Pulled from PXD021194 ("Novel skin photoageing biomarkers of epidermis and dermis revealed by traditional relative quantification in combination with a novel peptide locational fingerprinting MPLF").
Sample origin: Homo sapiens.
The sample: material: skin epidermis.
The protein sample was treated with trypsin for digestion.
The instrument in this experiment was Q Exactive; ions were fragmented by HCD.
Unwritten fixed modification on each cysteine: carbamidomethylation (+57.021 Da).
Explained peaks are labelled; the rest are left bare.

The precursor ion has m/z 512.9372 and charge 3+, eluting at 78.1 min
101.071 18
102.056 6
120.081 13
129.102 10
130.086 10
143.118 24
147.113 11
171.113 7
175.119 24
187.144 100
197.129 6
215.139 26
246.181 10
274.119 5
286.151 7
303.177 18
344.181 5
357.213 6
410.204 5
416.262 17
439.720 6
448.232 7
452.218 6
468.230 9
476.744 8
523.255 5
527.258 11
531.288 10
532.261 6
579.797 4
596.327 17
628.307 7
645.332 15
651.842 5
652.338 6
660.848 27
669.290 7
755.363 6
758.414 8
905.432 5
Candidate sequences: unknown